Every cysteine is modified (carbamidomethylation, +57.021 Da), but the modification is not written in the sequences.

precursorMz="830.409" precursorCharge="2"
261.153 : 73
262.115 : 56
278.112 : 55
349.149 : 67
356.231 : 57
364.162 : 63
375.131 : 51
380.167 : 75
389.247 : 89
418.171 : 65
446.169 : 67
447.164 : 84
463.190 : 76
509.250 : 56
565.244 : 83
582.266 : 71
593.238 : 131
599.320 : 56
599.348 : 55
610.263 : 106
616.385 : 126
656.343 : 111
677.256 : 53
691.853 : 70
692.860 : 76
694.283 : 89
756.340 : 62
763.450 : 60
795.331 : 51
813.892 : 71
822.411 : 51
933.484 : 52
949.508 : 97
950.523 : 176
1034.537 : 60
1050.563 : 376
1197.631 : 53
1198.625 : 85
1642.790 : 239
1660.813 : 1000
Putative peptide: GGYANFTGEFLNKNK
Confidence: near certain, 99%
Modifications: none; Chemical formula: C75H110N20O23; Theoretical neutral mass: 1658.8053 Da; Matched intensity: 43%; Source protein: Iron complex outermembrane recepter protein (SAMN05444388_105210, A0A1M5P2F0); Protein's organism: Flavobacterium johnsoniae; Residues whose order the peaks leave open: G1-Y3, G8-E9, L11-N12, N14-K15
Fragment assignments:
| m/z | ion |
|---|---|
| 261.153 | y2+ |
| 389.247 | y3+ |
| 616.385 | y5+ |
| 763.450 | y6+ |
| 949.508 | y8+ |
| 1050.563 | y9+ |
| 1197.631 | y10+ |
| 599.320 | y10++ |
| 656.343 | y11++ |
| 691.853 | y12++ |
| 278.112 | b3+ |
| 349.149 | b4+ |
| 463.190 | b5+ |
| 610.263 | b6+ |
| 599.348 | y5-NH3+ |
| 446.169 | b5-NH3+ |
| 593.238 | b6-NH3+ |
| 694.283 | b7-NH3+ |
| 582.266 | a6+ |
| 356.231 | int LNK |

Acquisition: Source species: Flavobacterium johnsoniae. Experimental condition: medium: CYE medium. Cleavage enzyme: trypsin. The experiment used timsTOF Pro as its mass spectrometer.